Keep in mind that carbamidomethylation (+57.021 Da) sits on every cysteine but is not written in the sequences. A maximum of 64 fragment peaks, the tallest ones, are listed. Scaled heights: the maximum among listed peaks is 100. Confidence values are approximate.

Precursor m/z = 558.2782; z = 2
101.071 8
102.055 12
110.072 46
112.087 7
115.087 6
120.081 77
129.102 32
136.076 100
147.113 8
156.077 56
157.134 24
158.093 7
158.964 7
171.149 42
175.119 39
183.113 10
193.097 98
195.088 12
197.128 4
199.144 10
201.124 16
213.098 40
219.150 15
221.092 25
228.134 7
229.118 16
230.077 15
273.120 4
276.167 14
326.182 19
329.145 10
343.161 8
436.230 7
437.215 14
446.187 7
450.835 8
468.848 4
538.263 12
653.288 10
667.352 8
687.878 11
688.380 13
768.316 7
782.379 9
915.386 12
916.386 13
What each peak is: 101.071 -> immonium Q | 110.072 -> immonium H | 136.076 -> immonium Y | 156.077 -> y1 | 193.097 -> a2 | 195.088 -> y2-H2O | 201.124 -> internal LD-CO | 213.098 -> y2 | 221.092 -> b2 | 228.134 -> internal VQ | 229.118 -> internal LD | 230.077 -> internal DN | 326.182 -> y3 | 329.145 -> internal DNV | 343.161 -> internal LDN | 436.230 -> y4-H2O | 437.215 -> y4-NH3 | 667.352 -> y6 | 782.379 -> y7
Sequence: GYLDNVQLGH
Estimated probability: 0.99
Molecular formula: C49H74N14O16 | Error: +1.0 ppm | Share of listed intensity explained: 55% | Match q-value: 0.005 | From protein: ATP-binding cassette sub-family D member 3 (Abcd3, P16970) | Taxon: Rattus norvegicus | Measured neutral mass: 1114.542 Da | Cleavage: one end was not made by the enzyme

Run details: organism=Rattus norvegicus. The digest was prepared with trypsin.